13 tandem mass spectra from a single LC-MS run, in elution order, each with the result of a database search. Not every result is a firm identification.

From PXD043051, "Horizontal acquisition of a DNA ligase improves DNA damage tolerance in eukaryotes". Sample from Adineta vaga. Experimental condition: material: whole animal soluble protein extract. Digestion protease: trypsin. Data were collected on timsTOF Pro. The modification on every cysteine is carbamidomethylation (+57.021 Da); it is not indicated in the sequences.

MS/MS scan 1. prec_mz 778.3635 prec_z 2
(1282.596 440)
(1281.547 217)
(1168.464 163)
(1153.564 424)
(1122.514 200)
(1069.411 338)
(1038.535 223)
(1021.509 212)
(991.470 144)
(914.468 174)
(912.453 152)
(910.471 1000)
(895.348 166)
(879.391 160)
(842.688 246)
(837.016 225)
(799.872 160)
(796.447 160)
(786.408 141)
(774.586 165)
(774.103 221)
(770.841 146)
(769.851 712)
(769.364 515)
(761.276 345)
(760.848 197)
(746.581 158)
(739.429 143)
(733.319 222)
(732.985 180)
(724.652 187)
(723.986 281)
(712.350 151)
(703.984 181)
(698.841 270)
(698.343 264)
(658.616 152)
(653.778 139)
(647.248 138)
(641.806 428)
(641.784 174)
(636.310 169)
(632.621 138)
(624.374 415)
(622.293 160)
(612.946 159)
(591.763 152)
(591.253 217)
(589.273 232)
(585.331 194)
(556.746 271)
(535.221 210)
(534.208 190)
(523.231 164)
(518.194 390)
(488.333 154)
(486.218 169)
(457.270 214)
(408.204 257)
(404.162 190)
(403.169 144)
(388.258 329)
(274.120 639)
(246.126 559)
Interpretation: CIEDQN(+0.98)GNHVIQK
Reliability: fairly confident
Alternative assignments: CIEDQNGN(+0.98)HVIQK - doubtful
Mods: deamidation on N6; Chemical formula: C63H102N20O24S; Intensity explained: 51%; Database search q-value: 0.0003; Neutral mass: 1554.712 Da; Order not shown by the fragments: G7-N8, Q12-K13
Assigned peaks, taking the likeliest candidate: 246.13 (a2) | 274.12 (b2) | 388.26 (y3) | 403.17 (b3) | 486.22 (internal-IEDQ) | 518.19 (b4) | 624.37 (y5) | 641.81 (y11++) | 698.34 (y12++) | 698.84 (y12++ iso1) | 761.28 (b6) | 769.36 (prec-H2O++) | 769.85 (prec-NH3++) | 910.47 (y8) | 1021.51 (y9-NH3) | 1038.54 (y9) | 1069.41 (b9) | 1153.56 (y10) | 1168.46 (b10) | 1281.55 (b11) | 1282.60 (y11)

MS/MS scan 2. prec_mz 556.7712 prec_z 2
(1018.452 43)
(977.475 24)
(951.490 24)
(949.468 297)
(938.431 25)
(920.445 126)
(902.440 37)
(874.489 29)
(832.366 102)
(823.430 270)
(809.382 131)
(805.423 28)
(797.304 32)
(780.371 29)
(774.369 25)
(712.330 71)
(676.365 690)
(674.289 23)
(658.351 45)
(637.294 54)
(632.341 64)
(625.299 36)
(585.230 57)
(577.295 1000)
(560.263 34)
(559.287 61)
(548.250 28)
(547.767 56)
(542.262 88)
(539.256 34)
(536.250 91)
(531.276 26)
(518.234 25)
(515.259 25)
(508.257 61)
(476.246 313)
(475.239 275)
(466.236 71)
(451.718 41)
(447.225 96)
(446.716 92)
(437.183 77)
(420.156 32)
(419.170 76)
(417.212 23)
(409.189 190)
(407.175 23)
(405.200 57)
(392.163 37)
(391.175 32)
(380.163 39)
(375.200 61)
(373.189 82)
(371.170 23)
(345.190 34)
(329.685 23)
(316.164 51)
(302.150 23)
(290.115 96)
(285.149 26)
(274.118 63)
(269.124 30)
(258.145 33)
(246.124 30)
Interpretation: GYS(-18.01)FVTTAER
Reliability: fairly confident
Alternative assignments: none
Mods: dehydration on S3; Chemical formula: C50H73N13O16; Intensity explained: 60%; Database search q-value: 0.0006; Neutral mass: 1111.528 Da; Order not shown by the fragments: G1-S3
Assigned peaks: 290.12 (b3) | 316.16 (internal-S(-18.01)FV) | 329.69 (y6-H2O++) | 375.20 (y3) | 380.16 (internal-YS(-18.01)F) | 409.19 (a4) | 417.21 (internal-S(-18.01)FVT) | 419.17 (b4-H2O) | 437.18 (b4) | 476.25 (y4) | 508.26 (a5) | 518.23 (b5-H2O) | 536.25 (b5) | 547.77 (prec-H2O++) | 559.29 (y5-H2O) | 560.26 (y5-NH3) | 577.30 (y5) | 637.29 (b6) | 658.35 (y6-H2O) | 676.37 (y6) | 805.42 (y7-H2O) | 809.38 (b8) | 823.43 (y7) | 938.43 (b9)

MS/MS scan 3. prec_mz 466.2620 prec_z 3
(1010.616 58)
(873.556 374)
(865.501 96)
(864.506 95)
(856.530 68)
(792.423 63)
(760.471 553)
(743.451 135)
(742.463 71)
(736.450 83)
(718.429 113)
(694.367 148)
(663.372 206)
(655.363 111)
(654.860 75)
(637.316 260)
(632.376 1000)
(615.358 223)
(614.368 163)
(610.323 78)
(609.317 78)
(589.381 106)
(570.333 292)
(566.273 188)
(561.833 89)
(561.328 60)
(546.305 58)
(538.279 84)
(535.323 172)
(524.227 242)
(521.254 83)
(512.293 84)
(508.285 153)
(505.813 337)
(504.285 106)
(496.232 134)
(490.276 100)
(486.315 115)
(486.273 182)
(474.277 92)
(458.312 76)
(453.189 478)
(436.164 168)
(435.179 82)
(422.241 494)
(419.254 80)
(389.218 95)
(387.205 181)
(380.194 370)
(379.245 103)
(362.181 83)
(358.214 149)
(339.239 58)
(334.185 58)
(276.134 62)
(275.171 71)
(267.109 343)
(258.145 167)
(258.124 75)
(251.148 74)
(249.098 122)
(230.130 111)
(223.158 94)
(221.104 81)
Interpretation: unassigned
Neutral mass: 1395.764 Da

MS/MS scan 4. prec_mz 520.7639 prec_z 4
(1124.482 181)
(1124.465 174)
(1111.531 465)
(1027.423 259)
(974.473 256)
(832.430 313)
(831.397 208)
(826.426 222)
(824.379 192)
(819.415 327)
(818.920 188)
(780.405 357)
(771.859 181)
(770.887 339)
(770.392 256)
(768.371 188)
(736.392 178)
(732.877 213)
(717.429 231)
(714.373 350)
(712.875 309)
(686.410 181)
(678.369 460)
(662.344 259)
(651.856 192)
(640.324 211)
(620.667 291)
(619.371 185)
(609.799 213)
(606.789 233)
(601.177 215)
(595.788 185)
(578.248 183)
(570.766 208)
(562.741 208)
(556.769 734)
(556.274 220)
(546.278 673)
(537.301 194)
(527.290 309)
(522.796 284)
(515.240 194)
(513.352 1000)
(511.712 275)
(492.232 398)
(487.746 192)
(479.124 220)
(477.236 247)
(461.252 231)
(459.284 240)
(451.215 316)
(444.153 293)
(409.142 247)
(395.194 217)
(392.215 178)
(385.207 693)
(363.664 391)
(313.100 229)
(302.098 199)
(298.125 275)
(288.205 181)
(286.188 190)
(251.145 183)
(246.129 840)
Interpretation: CIVAPDTVIHCEGDPIKR
Reliability: fairly confident
Alternative assignments: none
Mods: only the fixed ones; Chemical formula: C88H146N26O28S2; Intensity explained: 31%; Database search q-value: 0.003; Neutral mass: 2079.026 Da; Specificity: one end was not made by the enzyme; Order not shown by the fragments: C1-A4, V8-I9, C11-D14, P15-R18
Assigned peaks: 246.13 (a2) | 286.19 (y2-NH3) | 302.10 (internal-EGD) | 487.75 (y8++) | 513.35 (y4) | 546.28 (y14+++) | 556.27 (y9++) | 662.34 (y11++) | 712.88 (y12++) | 770.39 (y13++) | 770.89 (y13++ iso1) | 818.92 (y14++) | 819.42 (y14++ iso1) | 974.47 (y8) | 1111.53 (y9)

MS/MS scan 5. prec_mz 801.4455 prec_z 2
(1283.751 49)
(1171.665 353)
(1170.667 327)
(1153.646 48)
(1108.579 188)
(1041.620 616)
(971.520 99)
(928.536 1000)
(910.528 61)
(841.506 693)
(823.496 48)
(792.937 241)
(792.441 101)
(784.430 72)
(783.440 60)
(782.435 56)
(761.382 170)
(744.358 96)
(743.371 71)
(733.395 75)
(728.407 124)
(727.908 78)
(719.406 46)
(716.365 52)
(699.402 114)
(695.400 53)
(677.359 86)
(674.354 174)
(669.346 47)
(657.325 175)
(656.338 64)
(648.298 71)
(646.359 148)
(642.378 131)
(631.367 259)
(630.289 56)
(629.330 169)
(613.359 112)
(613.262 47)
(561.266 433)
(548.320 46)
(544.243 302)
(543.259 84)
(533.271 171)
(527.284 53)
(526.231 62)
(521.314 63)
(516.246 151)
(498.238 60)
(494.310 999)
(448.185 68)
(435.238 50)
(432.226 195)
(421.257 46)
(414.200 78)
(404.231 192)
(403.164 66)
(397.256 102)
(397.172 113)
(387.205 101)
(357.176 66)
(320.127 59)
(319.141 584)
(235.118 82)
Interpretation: FGNLEISPIHPHLK
Reliability: confident
Alternative assignments: none
Mods: none; Chemical formula: C75H116N20O19; Intensity explained: 84%; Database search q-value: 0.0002; Neutral mass: 1600.876 Da; Order not shown by the fragments: P8-I9, H12-K14
Assigned peaks: 235.12 (internal-HP) | 319.14 (b3) | 357.18 (internal-NLE) | 397.26 (y3) | 404.23 (a4) | 414.20 (internal-GNLE) | 421.26 (y7++) | 432.23 (b4) | 435.24 (internal-SPIH) | 494.31 (y4) | 521.31 (y9++) | 533.27 (a5) | 543.26 (b5-H2O) | 544.24 (b5-NH3) | 561.27 (b5) | 631.37 (y5) | 642.38 (y11++) | 646.36 (a6) | 656.34 (b6-H2O) | 657.33 (b6-NH3) | 674.35 (b6) | 695.40 (internal-PIHPHL) | 699.40 (y12++) | 719.41 (y13-NH3++) | 727.91 (y13++) | 728.41 (y13++ iso1) | 743.37 (b7-H2O) | 744.36 (b7-NH3) | 761.38 (b7) | 792.44 (prec-H2O++) | 792.94 (prec-NH3++) | 841.51 (y7) | 910.53 (y8-H2O) | 928.54 (y8) | 971.52 (b9) | 1041.62 (y9) | 1108.58 (b10) | 1153.65 (y10-NH3) | 1170.67 (y10) | 1171.67 (y10 iso1) | 1283.75 (y11)

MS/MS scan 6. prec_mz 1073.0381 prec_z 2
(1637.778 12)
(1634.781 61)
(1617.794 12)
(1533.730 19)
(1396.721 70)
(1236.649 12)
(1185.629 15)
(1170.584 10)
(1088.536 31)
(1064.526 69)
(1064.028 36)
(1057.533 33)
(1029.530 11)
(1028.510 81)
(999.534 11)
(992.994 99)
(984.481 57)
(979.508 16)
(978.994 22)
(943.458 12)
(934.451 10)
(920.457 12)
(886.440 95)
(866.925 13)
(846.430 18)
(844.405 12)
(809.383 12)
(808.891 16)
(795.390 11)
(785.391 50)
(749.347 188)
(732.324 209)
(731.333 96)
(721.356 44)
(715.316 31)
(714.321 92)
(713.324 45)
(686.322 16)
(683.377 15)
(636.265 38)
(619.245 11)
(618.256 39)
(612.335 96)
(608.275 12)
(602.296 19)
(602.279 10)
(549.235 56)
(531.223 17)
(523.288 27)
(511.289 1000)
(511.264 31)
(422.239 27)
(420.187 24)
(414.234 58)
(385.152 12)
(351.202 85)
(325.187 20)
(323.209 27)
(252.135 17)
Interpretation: FGNTESLPNKPNYATPPGVAA
Reliability: confident
Alternative assignments: none
Mods: none; Chemical formula: C96H145N25O31; Intensity explained: 81%; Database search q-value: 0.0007; Neutral mass: 2144.062 Da; Specificity: one end was not made by the enzyme; Order not shown by the fragments: F1-T4, P8-N9, P11-N12, P17-G18
Assigned peaks: 252.14 (internal-PPG) | 325.19 (internal-LPN) | 351.20 (internal-PPGV) | 414.23 (y5) | 420.19 (b4) | 422.24 (internal-PPGVA) | 511.29 (y6) | 531.22 (b5-H2O) | 549.24 (b5) | 612.34 (y7) | 618.26 (b6-H2O) | 636.27 (b6) | 683.38 (y8) | 721.36 (a7) | 731.33 (b7-H2O) | 732.32 (b7-NH3) | 749.35 (b7) | 808.89 (b15-H2O++) | 809.38 (b15-NH3++) | 846.43 (y9) | 934.45 (b18-H2O++) | 943.46 (b18++) | 984.48 (b19-NH3++) | 992.99 (b19++) | 1028.51 (b20++) | 1057.53 (y11) | 1064.03 (prec-H2O++) | 1064.53 (prec-NH3++) | 1088.54 (b10) | 1185.63 (y12) | 1396.72 (y14) | 1533.73 (b14) | 1634.78 (b15)

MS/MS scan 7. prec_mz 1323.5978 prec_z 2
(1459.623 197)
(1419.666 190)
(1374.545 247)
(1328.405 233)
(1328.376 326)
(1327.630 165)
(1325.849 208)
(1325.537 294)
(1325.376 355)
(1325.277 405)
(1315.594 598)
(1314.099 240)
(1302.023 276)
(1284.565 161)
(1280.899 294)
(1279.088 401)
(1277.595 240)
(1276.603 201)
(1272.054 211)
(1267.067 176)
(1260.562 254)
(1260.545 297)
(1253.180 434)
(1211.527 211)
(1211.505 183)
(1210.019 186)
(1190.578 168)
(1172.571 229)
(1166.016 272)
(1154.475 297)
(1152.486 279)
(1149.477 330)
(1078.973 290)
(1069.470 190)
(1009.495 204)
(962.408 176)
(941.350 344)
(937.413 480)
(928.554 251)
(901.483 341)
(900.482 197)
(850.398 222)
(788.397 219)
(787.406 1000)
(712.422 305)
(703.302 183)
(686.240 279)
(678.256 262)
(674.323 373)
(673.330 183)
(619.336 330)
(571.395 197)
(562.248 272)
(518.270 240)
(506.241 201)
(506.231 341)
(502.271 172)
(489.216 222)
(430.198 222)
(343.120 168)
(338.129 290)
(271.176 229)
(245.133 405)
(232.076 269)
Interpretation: LLKDEGMLCGASSGSAMSCAIQACK isolated at M+1
Reliability: tentative
Alternative assignments: LIKDEGMLCGASSGSAMSCAIQACK isolated at M+1 - doubtful
Neutral mass: 2645.181 Da (M+1 peak)
Assigned peaks, taking the likeliest candidate: 489.22 (y4-NH3) | 506.24 (y4) | 619.34 (y5) | 673.33 (y6-NH3) | 787.41 (b7) | 850.40 (y7) | 900.48 (b8) | 901.48 (b8 iso1) | 937.41 (y8) | 1210.02 (y23++) | 1314.10 (prec-H2O++) | 1419.67 (b14)

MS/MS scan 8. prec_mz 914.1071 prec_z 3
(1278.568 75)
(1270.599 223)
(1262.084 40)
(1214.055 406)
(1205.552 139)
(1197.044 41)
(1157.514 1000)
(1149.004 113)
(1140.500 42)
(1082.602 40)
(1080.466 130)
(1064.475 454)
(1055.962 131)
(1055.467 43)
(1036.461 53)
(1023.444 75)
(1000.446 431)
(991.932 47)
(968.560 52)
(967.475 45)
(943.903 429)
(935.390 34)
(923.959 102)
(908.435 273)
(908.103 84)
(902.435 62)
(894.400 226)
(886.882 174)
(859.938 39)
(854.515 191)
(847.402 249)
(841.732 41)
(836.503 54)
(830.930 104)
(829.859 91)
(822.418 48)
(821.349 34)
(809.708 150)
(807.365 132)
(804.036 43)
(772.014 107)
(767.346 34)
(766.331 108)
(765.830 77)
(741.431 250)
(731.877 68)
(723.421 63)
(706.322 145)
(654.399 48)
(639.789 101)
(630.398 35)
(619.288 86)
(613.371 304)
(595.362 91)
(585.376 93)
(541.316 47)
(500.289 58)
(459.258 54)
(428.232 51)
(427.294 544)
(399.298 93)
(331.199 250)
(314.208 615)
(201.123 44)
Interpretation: SIIIWQLNNQHDPTGESTSCGAPSK
Reliability: leaning
Alternative assignments: none
Neutral mass: 2739.299 Da
Assigned peaks: 201.12 (b2) | 314.21 (b3) | 331.20 (y3) | 399.30 (a4) | 427.29 (b4) | 428.23 (internal-IWQ) | 459.26 (y5) | 541.32 (internal-IIWQ) | 585.38 (a5) | 595.36 (b5-H2O) | 613.37 (b5) | 619.29 (y6) | 639.79 (y13++) | 706.32 (y7) | 723.42 (b6-H2O) | 731.88 (b12++) | 741.43 (b6) | 765.83 (y15++) | 766.33 (y15++ iso1) | 807.37 (y8) | 809.71 (y22+++) | 821.35 (y16-NH3++) | 822.42 (b14-NH3++) | 829.86 (y16++) | 830.93 (b14++) | 836.50 (b7-H2O) | 847.40 (y23+++) | 854.52 (b7) | 886.88 (y17++) | 894.40 (y9) | 908.10 (prec-H2O+++) | 908.44 (prec-NH3+++) | 923.96 (b16++) | 935.39 (y18-NH3++) | 943.90 (y18++) | 967.48 (b17++) | 968.56 (b8) | 991.93 (y19-NH3++) | 1000.45 (y19++) | 1023.44 (y10) | 1055.47 (y20-H2O++) | 1055.96 (y20-NH3++) | 1064.48 (y20++) | 1080.47 (y11) | 1082.60 (b9) | 1149.00 (y21-NH3++) | 1157.51 (y21++) | 1197.04 (b22-NH3++) | 1205.55 (b22++) | 1214.06 (y22++) | 1262.08 (y23-NH3++) | 1270.60 (y23++) | 1278.57 (y13)

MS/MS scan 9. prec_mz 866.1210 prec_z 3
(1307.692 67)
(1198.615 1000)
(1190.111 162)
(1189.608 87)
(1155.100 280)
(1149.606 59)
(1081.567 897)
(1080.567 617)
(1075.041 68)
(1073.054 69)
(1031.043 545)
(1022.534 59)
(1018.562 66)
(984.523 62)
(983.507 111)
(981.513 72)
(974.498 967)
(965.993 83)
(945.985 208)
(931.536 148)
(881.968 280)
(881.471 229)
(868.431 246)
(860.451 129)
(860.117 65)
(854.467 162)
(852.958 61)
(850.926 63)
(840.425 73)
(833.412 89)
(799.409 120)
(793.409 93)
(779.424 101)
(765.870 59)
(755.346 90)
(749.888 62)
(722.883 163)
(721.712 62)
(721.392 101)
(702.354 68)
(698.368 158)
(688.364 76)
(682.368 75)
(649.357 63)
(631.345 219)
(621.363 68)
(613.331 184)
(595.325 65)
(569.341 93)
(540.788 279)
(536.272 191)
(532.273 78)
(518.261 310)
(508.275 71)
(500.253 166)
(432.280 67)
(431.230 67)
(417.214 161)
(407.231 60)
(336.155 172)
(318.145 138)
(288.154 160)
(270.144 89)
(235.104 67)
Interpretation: not identified
Neutral mass: 2595.341 Da

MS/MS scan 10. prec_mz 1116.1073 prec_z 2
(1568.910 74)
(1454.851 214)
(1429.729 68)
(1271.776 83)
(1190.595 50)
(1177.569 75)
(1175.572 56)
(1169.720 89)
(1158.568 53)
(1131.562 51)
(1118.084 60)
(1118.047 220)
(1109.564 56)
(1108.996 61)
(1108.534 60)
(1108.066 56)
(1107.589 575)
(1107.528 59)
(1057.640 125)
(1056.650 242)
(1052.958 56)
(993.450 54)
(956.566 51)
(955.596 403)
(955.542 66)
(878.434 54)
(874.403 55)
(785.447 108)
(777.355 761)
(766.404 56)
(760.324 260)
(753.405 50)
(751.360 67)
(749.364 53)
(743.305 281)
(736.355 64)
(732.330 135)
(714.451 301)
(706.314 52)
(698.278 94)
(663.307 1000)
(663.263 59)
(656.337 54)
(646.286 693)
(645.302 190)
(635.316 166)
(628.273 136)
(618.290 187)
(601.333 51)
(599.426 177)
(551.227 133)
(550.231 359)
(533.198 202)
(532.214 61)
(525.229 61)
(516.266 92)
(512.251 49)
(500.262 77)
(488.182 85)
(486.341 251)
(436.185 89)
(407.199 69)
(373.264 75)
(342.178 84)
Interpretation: no reliable match
Neutral mass: 2230.200 Da

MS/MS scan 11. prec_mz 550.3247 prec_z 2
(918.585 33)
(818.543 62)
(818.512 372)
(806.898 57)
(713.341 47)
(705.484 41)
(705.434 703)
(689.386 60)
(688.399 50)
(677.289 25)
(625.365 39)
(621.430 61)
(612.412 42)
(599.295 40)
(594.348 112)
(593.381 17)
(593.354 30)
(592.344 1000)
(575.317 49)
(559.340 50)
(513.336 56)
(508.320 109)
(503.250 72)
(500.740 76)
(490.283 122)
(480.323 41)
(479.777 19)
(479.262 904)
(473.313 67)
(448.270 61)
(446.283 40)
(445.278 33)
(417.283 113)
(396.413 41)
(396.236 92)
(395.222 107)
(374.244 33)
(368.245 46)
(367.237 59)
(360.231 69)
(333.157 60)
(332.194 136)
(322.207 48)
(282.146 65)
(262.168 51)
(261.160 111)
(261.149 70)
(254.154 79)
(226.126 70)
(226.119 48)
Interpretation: (-18.01)-EAVLLIFANK
Reliability: tentative
Alternative assignments: none
Neutral mass: 1098.635 Da
Assigned peaks: 254.15 (a3) | 261.16 (y2) | 282.15 (b3) | 332.19 (y3) | 333.16 (internal-FAN) | 367.24 (a4) | 374.24 (internal-LIF) | 395.22 (b4) | 479.26 (y4) | 508.32 (b5) | 575.32 (y5-NH3) | 592.34 (y5) | 688.40 (y6-NH3) | 705.43 (y6) | 818.51 (y7)

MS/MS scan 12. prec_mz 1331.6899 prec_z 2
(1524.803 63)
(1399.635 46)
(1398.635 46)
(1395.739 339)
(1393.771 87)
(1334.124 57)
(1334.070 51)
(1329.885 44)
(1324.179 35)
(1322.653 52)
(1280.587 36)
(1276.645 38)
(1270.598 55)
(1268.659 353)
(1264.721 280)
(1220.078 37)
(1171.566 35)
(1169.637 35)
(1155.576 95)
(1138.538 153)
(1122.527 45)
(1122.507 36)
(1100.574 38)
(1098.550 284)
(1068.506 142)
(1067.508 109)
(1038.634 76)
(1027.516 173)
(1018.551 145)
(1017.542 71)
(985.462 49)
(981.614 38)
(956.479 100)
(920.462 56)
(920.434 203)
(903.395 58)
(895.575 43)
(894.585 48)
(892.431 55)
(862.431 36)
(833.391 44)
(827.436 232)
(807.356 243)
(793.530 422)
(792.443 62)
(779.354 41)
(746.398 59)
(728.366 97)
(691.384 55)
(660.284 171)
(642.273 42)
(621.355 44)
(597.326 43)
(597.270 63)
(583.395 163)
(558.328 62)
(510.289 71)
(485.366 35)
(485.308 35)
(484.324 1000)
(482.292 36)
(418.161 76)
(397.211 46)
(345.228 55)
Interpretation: unassigned
Neutral mass: 2661.365 Da

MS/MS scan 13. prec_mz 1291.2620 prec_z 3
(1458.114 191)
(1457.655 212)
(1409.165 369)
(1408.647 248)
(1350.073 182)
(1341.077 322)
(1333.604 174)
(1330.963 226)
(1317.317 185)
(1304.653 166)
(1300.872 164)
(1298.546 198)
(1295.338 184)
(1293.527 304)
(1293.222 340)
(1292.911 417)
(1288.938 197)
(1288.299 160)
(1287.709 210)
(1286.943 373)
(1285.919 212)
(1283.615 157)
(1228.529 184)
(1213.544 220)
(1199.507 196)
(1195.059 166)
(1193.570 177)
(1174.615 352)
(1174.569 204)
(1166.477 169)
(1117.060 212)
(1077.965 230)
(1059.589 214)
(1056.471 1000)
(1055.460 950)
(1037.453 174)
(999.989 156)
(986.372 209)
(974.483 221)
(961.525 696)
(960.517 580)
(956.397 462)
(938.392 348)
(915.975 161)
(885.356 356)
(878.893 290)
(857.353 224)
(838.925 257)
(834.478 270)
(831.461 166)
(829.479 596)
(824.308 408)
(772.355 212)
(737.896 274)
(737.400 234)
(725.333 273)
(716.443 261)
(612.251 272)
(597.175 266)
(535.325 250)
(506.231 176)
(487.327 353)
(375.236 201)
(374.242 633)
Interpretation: YFWDLCAVGDANNDGNIDLDEWLDVMNDIIGGLK isolated at M+1
Reliability: tentative
Alternative assignments: YFWDLCAVGDANNDGN(+0.98)IDLDEWLDVMNDIIGGLK - doubtful; YFWDLCAVGDANN(+0.98)DGNIDLDEWLDVMNDIIGGLK - doubtful; YFWDLCAVGDAN(+0.98)NDGNIDLDEWLDVMNDIIGGLK - doubtful
Neutral mass: 3870.764 Da (M+1 peak)
Assigned peaks, taking the likeliest candidate: 374.24 (y4) | 487.33 (y5) | 612.25 (b4) | 725.33 (b5) | 737.40 (y13++) | 737.90 (y13++ iso1) | 829.48 (y8) | 885.36 (b6) | 915.98 (y16++) | 938.39 (b7-H2O) | 956.40 (b7) | 960.52 (y9) | 961.53 (y9 iso1) | 1037.45 (b8-H2O) | 1055.46 (b8) | 1056.47 (b8 iso1) | 1059.59 (y10) | 1174.62 (y11) | 1287.71 (y12) | 1298.55 (b11) | 1408.65 (y26++)